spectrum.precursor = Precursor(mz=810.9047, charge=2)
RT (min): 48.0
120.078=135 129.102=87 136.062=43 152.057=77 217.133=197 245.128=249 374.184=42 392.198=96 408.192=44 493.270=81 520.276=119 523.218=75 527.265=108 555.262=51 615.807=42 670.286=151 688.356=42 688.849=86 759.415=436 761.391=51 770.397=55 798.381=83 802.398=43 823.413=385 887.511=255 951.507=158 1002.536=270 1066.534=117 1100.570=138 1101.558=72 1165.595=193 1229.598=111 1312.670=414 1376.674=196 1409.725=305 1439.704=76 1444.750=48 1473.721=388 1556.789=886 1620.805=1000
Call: FPFYDKPM(ox)RIQY
Probability: 0.99
Lower-ranked matches: none found
Chemical formula: C78H109N17O19S; Calculated mass: 1619.7806 Da; Intensity explained: 59%; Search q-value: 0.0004; Species: Homo sapiens; Observed mass: 1619.795 Da
Explained peaks:
ion	m/z
y6	823.41
y7	951.51
y8	1066.53
y9	1229.60
y10	1376.67
y11	1473.72
b2	245.13
b3	392.20
b4	555.26
b5	670.29
b6	798.38
b11	1439.70
y6-CH4SO	759.42
y7-CH4SO	887.51
y8-CH4SO	1002.54
y9-CH4SO	1165.60
y10-CH4SO	1312.67
y11-CH4SO	1409.73
b3-H2O	374.18
a2	217.13
a4	527.27
internal-PFY	408.19
internal-PFYD	523.22

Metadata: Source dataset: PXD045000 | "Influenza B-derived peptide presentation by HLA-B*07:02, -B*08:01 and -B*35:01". Sample source (organism): Homo sapiens. Sample conditions: strain: C1R.B*35:01; material: B-lymphoblastoid cells; genotype: transfected with HLA-B*35:01; treatment: uninfected; extract: HLA class I peptides immunopurified with W6/32 antibody; fraction: pool 9. The experiment did not involve protease digestion of the sample. Mass spectrometer: Q Exactive.